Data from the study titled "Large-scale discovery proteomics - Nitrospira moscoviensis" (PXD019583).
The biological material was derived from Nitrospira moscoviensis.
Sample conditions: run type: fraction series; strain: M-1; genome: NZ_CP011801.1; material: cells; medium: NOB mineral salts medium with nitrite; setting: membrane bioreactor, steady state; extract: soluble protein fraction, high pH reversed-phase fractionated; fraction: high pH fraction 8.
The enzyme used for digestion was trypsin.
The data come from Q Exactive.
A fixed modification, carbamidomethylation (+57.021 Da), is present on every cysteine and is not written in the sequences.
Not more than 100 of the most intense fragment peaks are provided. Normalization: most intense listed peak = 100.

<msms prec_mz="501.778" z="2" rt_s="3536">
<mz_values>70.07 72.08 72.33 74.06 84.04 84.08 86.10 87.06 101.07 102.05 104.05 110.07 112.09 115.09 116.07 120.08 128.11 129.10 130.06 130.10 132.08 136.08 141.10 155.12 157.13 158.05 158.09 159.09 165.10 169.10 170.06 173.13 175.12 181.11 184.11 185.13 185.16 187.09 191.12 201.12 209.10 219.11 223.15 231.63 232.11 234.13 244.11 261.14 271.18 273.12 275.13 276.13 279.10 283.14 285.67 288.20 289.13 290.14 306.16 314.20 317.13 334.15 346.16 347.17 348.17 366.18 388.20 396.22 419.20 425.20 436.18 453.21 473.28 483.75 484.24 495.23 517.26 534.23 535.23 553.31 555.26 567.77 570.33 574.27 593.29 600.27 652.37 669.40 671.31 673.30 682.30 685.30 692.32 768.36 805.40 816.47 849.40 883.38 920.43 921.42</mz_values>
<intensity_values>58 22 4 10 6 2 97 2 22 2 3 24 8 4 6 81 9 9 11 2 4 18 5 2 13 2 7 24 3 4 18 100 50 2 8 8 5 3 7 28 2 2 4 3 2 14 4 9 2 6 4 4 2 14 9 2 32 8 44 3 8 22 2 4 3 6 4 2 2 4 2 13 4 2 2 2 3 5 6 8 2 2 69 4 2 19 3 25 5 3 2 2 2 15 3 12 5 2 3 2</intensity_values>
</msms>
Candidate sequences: {"WFVPGQIR": 0.99}
Formula: C49H71N13O10
Theoretical neutral mass: 1001.5447 Da
Intensity explained: 52%
Source protein: Alternative thymidylate synthase-like protein (NITMOv2_4862, A0A0K2GJU8)
Annotation: 70.07 (immonium P) | 72.08 (immonium V) | 84.04 (immonium Q-NH3) | 86.10 (immonium L/I) | 101.07 (immonium Q) | 112.09 (immonium R-NH3) | 120.08 (immonium F) | 158.09 (y1-NH3) | 159.09 (immonium W) | 175.12 (y1) | 271.18 (y2-NH3) | 283.14 (int(PGQ)) | 285.67 (y5²⁺) | 288.20 (y2) | 306.16 (a2) | 334.15 (b2) | 396.22 (int(PGQI)) | 473.28 (y4) | 553.31 (y5-NH3) | 570.33 (y5) | 652.37 (y6-NH3) | 669.40 (y6) | 816.47 (y7)
Likely interfering peptide: TVIAFQAHHIDPAFYDR, 4+, precursor 501.00. Ions: 201.12 (b2) | 290.14 (y2) | 314.20 (b3) | 453.21 (y3) | 600.27 (y4) | 671.31 (y5) | 768.36 (y6)